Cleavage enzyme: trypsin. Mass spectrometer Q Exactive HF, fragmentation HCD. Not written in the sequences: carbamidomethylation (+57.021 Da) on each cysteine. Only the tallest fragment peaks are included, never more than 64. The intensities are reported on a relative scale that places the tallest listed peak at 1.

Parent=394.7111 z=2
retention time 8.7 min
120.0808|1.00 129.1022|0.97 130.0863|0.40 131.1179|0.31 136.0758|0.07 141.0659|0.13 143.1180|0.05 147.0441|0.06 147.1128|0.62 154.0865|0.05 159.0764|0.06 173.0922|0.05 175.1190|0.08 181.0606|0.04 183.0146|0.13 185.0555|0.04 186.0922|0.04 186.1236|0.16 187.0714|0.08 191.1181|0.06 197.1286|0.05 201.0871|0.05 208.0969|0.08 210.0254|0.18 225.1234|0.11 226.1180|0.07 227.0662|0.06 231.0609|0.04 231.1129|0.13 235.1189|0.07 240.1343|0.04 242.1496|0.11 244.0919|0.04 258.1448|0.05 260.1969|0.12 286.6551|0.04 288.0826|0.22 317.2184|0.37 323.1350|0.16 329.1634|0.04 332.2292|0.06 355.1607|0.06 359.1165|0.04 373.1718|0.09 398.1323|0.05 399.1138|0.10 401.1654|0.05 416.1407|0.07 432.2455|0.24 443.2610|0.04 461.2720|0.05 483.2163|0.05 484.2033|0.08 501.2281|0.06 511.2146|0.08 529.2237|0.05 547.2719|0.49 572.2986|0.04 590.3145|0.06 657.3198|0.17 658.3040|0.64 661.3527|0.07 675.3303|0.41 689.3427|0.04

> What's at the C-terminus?
Lysine (K).

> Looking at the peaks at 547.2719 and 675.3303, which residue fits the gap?
The gap amounts to 128.0584; the matching residue is glutamine (Q) at residue mass 128.0586.

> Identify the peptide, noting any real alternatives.
LQDDGIK [0.99]

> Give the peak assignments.
y1-H2O 129.1022, y1-NH3 130.0863, y1 147.1128, b2-NH3 225.1234, internal-DD 231.0609, b2 242.1496, internal-QD 244.0919, y2 260.1969, internal-DDG 288.0826, y3 317.2184, y6-H2O++ 329.1634, internal-QDD 359.1165, internal-DDGI 401.1654, internal-QDDG 416.1407, y4 432.2455, a5 501.2281, b5-H2O 511.2146, b5 529.2237, y5 547.2719, y6-H2O 657.3198, y6-NH3 658.3040, y6 675.3303

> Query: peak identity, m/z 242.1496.
m/z 242.1496 is due to b2, that is, the first 2 residues (LQ), charge 1+.